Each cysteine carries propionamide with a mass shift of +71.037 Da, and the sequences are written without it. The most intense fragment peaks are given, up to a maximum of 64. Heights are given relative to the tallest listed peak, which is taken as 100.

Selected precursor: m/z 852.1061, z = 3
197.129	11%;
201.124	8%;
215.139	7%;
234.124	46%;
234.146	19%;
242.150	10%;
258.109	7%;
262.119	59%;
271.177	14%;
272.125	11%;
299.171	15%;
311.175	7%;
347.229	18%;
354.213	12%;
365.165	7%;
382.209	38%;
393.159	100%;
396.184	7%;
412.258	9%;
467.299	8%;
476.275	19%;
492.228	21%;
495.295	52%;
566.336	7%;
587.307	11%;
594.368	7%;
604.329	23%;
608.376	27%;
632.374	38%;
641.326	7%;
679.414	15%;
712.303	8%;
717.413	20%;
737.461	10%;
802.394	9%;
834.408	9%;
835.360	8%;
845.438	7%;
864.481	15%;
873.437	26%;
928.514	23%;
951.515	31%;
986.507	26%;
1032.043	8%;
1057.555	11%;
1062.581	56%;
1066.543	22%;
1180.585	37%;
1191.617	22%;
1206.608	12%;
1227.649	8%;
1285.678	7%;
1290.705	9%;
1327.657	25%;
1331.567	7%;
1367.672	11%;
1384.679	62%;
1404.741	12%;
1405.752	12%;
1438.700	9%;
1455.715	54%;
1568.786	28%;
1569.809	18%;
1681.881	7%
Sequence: NFMVPVGGAIIAGFNDSFIQEISK
ID confidence: high
Formula: C117H180N28O34S | Explained intensity: 68% | Bonds covered: 18 of 23 | From protein: O-phosphoseryl-tRNA(Sec) selenium transferase (SEPSECS, Q9HD40) | Residues: 285-308 | Taxon: Homo sapiens | Neutral mass: 2553.296 Da | Order not shown by the fragments: N1-F2, P5-G8, S23-K24
Assigned peaks:
197.129	int. VP
201.124	int. IS
234.124	a2
234.146	y2
242.150	int. IQ
258.109	int. QE
262.119	b2
299.171	int. GGAI
347.229	y3
365.165	a3
382.209	int. PVGGA
393.159	b3
476.275	y4
492.228	b4
495.295	int. PVGGAI
587.307	y5-NH3
604.329	y5
717.413	y6
802.394	b8
845.438	a9
864.481	y7
873.437	b9
951.515	y8
986.507	b10
1032.043	y20++
1066.543	y9
1180.585	y10
1227.649	b13
1327.657	y11
1384.679	y12
1438.700	y13-NH3
1455.715	y13
1568.786	y14
1681.881	y15

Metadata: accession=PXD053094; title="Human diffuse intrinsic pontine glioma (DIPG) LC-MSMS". The sample analysed here came from Homo sapiens. Sample details: material: anti-Flag immunoprecipitate from whole-cell lysate; extract: Flag affinity pull-down, SDS-PAGE gel bands. Digestion of the proteins employed trypsin. The instrument was Q Exactive HF, and the fragmentation method was HCD.